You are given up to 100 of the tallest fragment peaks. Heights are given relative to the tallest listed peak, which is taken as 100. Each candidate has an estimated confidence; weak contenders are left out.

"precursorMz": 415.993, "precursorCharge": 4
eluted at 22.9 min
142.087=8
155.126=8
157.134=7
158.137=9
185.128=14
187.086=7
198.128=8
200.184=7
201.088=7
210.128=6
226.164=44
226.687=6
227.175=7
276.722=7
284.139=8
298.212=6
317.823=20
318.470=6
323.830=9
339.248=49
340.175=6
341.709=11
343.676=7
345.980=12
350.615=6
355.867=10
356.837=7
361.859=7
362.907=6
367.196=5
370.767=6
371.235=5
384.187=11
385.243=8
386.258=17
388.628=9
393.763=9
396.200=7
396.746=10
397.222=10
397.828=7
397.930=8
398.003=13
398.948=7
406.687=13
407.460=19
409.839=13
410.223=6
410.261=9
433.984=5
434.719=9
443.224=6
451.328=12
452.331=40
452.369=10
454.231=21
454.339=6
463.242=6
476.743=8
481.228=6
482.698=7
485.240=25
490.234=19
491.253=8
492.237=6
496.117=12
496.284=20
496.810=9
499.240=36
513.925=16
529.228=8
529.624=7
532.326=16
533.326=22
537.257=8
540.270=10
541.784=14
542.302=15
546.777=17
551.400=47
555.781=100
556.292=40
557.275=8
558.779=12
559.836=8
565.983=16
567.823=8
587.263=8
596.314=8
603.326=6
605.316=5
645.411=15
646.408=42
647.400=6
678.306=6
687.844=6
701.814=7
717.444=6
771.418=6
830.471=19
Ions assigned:
155.13	y_1 +K(+8)
226.16	y_2 +A
339.25	y_3 +I
452.33	y_4 +I
551.40	y_5 +V
499.24	b_8++
555.78	b_9++ +I
605.32	b_10++ +V
490.23	b_8-H2O++
546.78	b_9-H2O++
596.31	b_10-H2O++
298.21	int IIA
397.22	int PWI
Proposed sequence: K(+8)DHSHTPWIVIIAK(+8) 75%; alternatively something else 25%

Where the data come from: Sample species: Homo sapiens. The sample: treatment: vehicle (DMSO). Digest: trypsin. Fragmentation by HCD; spectra measured on Orbitrap Fusion Lumos.